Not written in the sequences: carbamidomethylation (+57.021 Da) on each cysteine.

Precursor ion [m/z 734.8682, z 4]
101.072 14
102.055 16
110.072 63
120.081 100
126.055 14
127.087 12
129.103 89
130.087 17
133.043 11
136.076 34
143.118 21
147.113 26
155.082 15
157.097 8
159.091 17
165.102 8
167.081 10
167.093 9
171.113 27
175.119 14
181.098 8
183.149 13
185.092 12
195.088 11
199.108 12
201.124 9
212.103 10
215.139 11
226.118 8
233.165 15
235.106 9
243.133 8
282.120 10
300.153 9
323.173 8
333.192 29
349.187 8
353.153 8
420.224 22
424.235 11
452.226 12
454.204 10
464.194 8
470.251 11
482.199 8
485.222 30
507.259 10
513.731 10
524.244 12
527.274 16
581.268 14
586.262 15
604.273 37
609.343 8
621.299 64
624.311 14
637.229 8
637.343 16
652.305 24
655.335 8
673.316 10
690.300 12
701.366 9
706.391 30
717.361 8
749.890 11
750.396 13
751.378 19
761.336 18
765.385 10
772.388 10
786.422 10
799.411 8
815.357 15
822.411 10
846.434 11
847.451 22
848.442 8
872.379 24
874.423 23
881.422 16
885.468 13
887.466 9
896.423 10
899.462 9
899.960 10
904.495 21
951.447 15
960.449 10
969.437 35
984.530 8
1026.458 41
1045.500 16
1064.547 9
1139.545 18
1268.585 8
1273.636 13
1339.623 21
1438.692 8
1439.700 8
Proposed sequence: PPPGASNILGLEASGHVAELGPGCQGHWK
Confidence: 0.99
Mass error: +1.3 ppm; Explained intensity: 58%; Bonds covered: 20 of 28; Species: Homo sapiens; Neutral mass: 2935.444 Da; Order taken from the database: P1-G4, E12-H16
Identified fragments:
- 101.072: Q immonium
- 102.055: E immonium
- 110.072: H immonium
- 127.087: internal-PG-CO
- 129.103: y1-H2O
- 130.087: y1-NH3
- 133.043: C(cam) immonium
- 143.118: internal-LG-CO
- 147.113: y1
- 155.082: internal-PG
- 159.091: W immonium
- 167.093: internal-GH-CO
- 171.113: internal-LG
- 195.088: internal-GH
- 212.103: internal-GPG
- 215.139: internal-LE-CO
- 226.118: internal-PGA
- 243.133: internal-LE
- 282.120: internal-SGH
- 300.153: internal-GLE
- 323.173: internal-PPGA
- 333.192: y2
- 349.187: b4
- 420.224: b5
- 470.251: y3
- 485.222: y8^2
- 507.259: b6
- 513.731: y9^2
- 524.244: internal-PPGASN
- 527.274: y4
- 604.273: b7-NH3
- 621.299: b7
- 655.335: y5
- 717.361: b8-NH3
- 749.890: b16^2
- 750.396: b16^2 M+1
- 815.357: y6
- 872.379: y7
- 887.466: b10-NH3
- 899.462: b19^2
- 899.960: b19^2 M+1
- 904.495: b10
- 951.447: y18-H2O^2
- 960.449: y18^2
- 969.437: y8
- 1026.458: y9
- 1045.500: y20^2
- 1139.545: y10
- 1268.585: y11
- 1339.623: y12
- 1438.692: y13
- 1439.700: y13 M+1

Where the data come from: The sample was prepared from Homo sapiens. Experimental condition: strain: ZR-75-1; material: cultured breast cancer cells; health: breast carcinoma cell line; method: label-free LC-MS/MS, Q Exactive. The fragmentation method was HCD.